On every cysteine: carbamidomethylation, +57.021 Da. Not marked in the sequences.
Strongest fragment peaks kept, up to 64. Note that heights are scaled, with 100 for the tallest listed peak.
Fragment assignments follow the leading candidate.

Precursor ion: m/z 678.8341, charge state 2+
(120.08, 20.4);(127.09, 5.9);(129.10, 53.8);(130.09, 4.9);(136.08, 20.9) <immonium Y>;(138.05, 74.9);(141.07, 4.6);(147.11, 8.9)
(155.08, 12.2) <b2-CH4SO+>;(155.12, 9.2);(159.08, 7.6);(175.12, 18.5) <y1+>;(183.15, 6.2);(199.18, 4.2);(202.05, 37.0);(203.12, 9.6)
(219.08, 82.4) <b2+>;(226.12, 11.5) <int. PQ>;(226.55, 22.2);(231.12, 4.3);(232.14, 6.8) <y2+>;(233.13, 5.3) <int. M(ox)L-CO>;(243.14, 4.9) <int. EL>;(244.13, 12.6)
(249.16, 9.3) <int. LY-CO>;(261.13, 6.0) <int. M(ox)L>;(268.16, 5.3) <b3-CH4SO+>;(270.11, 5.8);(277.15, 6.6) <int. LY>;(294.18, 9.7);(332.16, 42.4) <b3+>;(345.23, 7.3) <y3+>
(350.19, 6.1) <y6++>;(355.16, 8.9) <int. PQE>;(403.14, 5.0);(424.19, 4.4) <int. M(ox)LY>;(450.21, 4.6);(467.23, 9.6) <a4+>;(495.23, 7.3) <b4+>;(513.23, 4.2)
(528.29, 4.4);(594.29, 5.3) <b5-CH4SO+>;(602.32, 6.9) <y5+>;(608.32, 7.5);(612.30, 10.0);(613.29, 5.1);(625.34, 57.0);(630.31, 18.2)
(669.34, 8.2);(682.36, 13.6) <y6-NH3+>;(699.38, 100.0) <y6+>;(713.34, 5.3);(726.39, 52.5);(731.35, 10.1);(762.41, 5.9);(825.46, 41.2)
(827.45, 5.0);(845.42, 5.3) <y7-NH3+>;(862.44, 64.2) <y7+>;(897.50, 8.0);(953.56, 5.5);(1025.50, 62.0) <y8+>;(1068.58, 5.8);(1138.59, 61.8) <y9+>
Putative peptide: AM(ox)LYYPQELGR
P(correct): 99%
Modifications: oxidation on M2 | Calculated mass: 1355.6544 Da | Precursor error: -0.5 ppm | Share of listed intensity explained: 51% | Bond coverage: 8 of 10 | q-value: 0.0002 | Source protein: Peroxiredoxin (Ferpe_1805, H9UEB5) | Protein positions: 135-145 | Species: Fervidobacterium pennivorans | Neutral mass: 1355.654 Da

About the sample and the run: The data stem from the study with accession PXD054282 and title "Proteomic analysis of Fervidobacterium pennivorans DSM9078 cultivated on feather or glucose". Organism of origin: Fervidobacterium pennivorans DSM 9078. Experimental condition: strain: DSM 9078; genome: CP003260. Digestion of the proteins employed trypsin. The experiment used Orbitrap Exploris 480 as its mass spectrometer.